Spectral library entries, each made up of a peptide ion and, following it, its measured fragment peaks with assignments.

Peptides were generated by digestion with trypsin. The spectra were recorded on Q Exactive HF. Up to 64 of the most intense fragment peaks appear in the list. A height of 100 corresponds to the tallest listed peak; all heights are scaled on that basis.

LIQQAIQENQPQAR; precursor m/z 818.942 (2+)
1410.6985 <10%> y12
1394.6885 <6%>
1393.6666 <7%> y12-NH3
1282.6426 <41%> y11
1266.6183 <6%>
1265.6412 <11%>
1264.6356 <5%> y11-H2O
1154.5830 <60%> y10
1137.5601 <6%> y10-NH3
1083.5508 <74%> y9
970.4665 <100%> y8
953.4397 <16%> y8-NH3
952.4588 <6%> y8-H2O
842.4090 <48%> y7
825.3932 <6%>
802.4283 <9%>
801.4213 <7%>
800.4449 <4%>
768.4733 <5%>
760.3301 <8%>
713.3666 <32%> y6
696.8528 <26%> y12-H2O^2+
688.3419 <7%>
667.4147 <6%> b6
599.3221 <16%> y5
554.3289 <29%> b5
537.3036 <11%> b5-NH3
536.3179 <6%> b5-H2O
526.3362 <7%> a5
483.2906 <9%> b4
471.2659 <95%> y4
469.2372 <6%>
454.2408 <13%> y4-NH3
441.2435 <20%> internal IQQA
433.2166 <4%>
426.2731 <7%>
424.2180 <19%>
423.2358 <6%>
398.2036 <5%>
396.2235 <16%>
379.1987 <6%>
372.2595 <6%>
370.2075 <10%> internal IQQ
355.2329 <25%> b3
328.1601 <21%> internal QQA
313.1853 <13%> internal QAI
311.1333 <30%>
310.1516 <7%>
257.1235 <32%> internal QQ
246.1543 <11%> y2
242.1496 <17%> internal IQ
240.0969 <22%>
239.1129 <12%>
227.1743 <22%> b2
224.0401 <17%>
210.4765 <11%>
210.0246 <6%>
200.1029 <8%> internal QA
199.1797 <45%> a2
192.0685 <6%>
175.1183 <29%> y1
146.0918 <11%>
129.0658 <4%>
101.0709 <30%> imm. Q
Confidence in the match: secure, 99%